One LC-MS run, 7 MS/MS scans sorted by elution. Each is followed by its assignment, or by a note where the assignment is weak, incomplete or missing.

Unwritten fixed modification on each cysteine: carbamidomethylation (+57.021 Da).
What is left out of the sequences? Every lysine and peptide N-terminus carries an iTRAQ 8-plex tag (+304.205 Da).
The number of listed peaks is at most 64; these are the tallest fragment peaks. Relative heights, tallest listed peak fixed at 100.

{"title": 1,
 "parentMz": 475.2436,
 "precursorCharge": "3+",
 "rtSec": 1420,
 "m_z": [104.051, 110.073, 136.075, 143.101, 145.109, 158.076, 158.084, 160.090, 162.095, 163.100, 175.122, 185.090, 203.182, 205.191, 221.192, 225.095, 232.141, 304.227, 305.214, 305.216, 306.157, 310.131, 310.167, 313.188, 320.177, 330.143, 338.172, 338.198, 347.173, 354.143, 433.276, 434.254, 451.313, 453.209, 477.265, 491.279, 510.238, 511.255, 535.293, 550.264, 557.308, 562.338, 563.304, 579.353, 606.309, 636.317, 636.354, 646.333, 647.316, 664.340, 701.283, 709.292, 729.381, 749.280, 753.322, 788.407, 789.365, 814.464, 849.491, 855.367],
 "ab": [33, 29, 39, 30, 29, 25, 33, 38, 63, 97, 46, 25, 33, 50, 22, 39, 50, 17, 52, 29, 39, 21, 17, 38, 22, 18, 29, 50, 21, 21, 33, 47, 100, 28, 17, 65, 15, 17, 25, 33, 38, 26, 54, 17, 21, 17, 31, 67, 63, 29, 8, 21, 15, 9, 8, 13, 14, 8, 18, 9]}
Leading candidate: EETIPPDYR
Assignment confidence: 0.90
Also possible: -
Labelled peaks: immonium Y 136.08 | y1 175.12 | intact tag 305.21 | b1 434.25 | y3 453.21 | a2 535.29 | y4 550.26 | b2 563.30 | a3 636.35 | b3-18 646.33 | y5 647.32 | b3 664.34

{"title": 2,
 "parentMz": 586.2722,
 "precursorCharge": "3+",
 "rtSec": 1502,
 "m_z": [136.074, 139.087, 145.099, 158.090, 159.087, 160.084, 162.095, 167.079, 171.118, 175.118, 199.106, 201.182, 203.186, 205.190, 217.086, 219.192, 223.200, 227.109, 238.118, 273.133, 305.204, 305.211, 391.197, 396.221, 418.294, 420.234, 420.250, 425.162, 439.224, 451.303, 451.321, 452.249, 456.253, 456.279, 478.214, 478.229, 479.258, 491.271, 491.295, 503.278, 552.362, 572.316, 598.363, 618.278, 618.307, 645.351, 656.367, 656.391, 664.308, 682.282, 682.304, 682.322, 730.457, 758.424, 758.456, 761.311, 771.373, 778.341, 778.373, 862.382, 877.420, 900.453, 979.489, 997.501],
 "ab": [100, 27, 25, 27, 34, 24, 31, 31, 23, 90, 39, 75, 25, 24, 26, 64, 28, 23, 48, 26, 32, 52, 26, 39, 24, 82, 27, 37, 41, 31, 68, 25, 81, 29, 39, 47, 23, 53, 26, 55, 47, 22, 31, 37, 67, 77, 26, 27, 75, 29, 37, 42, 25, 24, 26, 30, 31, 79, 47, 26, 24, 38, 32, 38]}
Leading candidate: M(ox)DDPTVNWSSER
Assignment confidence: 0.99
Also possible: -
Labelled peaks: y1-17 158.09 | y1 175.12 | y3 391.20 | b1 452.25 | y4 478.23 | b2-64 503.28 | b3-64 618.31 | y5 664.31 | b3 682.30 | y6-17 761.31 | y6 778.34 | b5-18 862.38 | y7 877.42 | b6 979.49

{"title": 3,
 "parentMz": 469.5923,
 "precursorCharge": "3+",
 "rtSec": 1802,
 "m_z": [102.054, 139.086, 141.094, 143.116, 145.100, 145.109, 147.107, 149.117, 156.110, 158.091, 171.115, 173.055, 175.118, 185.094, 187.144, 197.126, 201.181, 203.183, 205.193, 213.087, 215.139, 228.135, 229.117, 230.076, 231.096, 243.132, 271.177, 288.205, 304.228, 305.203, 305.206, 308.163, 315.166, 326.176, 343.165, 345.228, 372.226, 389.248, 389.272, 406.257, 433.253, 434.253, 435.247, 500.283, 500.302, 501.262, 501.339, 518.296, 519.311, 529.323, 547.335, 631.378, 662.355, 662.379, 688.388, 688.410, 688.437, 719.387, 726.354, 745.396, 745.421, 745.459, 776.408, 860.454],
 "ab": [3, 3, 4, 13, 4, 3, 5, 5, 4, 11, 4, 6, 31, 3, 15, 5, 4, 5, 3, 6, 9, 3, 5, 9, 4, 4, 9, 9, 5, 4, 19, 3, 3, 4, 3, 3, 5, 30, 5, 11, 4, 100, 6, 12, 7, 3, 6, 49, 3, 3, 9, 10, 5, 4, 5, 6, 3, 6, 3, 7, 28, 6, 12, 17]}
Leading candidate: EIDGGLETLR
Assignment confidence: 0.99
Also possible: -
Labelled peaks: immonium E 102.05 | y1-17 158.09 | DG internal 173.06 | y1 175.12 | TL-28 internal 187.14 | TL-18 internal 197.13 | ET-18 internal 213.09 | TL internal 215.14 | GGL internal 228.14 | ID internal 229.12 | DGG internal 230.08 | ET internal 231.10 | LE internal 243.13 | y2-17 271.18 | y2 288.21 | y3-17 372.23 | y3 389.25 | a1 406.26 | b1 434.25 | y4-18 500.28 | y4-17 501.26 | y4 518.30 | b2-18 529.32 | b2 547.34 | y5 631.38 | b3 662.36 | y6 688.39 | b4 719.39 | y7 745.42 | b5 776.41 | y8 860.45

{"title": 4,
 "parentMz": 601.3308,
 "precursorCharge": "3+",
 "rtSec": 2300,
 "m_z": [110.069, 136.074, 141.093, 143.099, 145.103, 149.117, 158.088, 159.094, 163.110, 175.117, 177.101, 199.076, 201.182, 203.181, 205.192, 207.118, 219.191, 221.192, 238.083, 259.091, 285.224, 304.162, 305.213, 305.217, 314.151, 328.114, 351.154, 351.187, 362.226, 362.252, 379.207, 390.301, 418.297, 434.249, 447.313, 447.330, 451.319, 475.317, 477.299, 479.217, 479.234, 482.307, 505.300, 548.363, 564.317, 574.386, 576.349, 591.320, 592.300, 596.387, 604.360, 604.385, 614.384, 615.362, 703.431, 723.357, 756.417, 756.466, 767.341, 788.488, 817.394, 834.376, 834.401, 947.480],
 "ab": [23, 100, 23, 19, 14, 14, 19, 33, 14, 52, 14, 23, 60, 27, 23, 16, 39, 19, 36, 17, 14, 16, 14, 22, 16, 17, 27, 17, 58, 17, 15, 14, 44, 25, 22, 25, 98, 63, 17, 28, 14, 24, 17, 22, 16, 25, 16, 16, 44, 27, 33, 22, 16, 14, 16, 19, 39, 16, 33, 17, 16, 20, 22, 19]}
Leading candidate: not identified

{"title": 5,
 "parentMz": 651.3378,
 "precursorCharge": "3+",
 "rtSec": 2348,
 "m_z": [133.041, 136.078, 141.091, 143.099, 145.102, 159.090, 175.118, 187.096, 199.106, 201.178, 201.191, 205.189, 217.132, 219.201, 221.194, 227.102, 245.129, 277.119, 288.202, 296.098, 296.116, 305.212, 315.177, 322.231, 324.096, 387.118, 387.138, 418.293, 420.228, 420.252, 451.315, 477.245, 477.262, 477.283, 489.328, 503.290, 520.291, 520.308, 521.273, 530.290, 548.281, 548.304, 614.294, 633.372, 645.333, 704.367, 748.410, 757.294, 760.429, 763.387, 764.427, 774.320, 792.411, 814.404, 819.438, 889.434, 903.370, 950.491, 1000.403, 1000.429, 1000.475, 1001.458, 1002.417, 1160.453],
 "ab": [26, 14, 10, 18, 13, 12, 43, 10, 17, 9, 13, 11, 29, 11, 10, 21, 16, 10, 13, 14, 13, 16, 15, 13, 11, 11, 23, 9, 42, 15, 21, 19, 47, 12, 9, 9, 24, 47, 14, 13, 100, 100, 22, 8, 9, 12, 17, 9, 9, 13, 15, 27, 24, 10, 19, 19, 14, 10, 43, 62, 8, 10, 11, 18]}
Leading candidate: SEVQAMLGQSAEELR
Assignment confidence: 0.90
Also possible: -
Labelled peaks: y1 175.12 | y2 288.20 | intact tag 305.21 | p-18^3 645.33 | b4 748.41 | y7-18 814.40 | b5 819.44 | y8 889.43 | b6 950.49

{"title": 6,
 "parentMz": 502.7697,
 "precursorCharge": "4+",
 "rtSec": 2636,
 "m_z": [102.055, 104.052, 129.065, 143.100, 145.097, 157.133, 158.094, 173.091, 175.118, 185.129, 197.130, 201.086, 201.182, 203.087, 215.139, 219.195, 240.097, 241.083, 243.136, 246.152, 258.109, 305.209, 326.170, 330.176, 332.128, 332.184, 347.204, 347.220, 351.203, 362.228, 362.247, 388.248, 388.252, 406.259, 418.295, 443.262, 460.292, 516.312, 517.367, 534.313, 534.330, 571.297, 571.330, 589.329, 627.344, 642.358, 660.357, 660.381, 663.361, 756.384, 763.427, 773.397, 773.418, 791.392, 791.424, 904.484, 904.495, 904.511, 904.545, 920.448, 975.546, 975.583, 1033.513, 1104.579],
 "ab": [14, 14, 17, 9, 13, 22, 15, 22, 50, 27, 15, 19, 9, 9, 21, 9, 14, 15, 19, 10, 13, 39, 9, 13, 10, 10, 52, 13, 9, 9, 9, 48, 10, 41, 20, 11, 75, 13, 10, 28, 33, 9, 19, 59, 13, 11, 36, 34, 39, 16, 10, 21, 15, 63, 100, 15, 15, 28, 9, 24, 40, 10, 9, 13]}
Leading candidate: TQEQLALEMAELTAR
Assignment confidence: 0.99
Also possible: -
Labelled peaks: immonium E 102.06 | immonium M 104.05 | TA-28 internal 145.10 | LA-28 internal 157.13 | y1-17 158.09 | TA internal 173.09 | y1 175.12 | LA internal 185.13 | AE internal 201.09 | MA internal 203.09 | LT internal 215.14 | QE-18 internal 240.10 | LE internal 243.14 | y2 246.15 | QE internal 258.11 | y3-17 330.18 | EMA internal 332.13 | y3 347.20 | b1 406.26 | y4-17 443.26 | y4 460.29 | b2-18 516.31 | b2 534.31 | y5-18 571.33 | y5 589.33 | y6-18 642.36 | y6 660.36 | b3 663.36 | a4 763.43 | y7-18 773.40 | b4-18 773.42 | b4 791.42 | b5 904.51 | y8 920.45 | b6 975.55 | y10 1104.58

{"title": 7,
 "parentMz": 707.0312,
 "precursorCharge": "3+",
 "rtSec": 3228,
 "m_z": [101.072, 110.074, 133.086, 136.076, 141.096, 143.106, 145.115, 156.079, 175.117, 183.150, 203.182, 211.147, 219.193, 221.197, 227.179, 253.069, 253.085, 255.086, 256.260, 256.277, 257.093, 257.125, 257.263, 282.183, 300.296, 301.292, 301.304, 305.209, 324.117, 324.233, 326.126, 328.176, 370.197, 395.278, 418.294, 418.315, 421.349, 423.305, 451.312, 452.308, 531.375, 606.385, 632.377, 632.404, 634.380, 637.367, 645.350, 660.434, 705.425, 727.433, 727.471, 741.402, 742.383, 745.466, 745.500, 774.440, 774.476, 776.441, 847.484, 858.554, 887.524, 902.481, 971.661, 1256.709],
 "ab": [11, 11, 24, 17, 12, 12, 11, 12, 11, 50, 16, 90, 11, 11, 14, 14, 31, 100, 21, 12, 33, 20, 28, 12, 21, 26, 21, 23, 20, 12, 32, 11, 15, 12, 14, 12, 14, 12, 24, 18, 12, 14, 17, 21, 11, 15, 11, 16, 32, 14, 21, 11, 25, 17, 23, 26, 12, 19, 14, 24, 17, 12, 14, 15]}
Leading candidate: SELAAALEQAEDWLLR
Assignment confidence: 0.30
Also possible: another sequence or form [0.70]
Labelled peaks: immonium Q 101.07 | y1 175.12 | a3 606.39 | b3 634.38 | b5 776.44 | b6 847.48 | y7 902.48

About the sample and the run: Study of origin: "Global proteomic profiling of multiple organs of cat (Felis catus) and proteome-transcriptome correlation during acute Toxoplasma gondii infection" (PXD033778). The analysed material came from Felis catus. Recorded for this sample: time: 7 days post-infection. The proteins underwent trypsin digestion. The instrument in this experiment was TripleTOF 5600.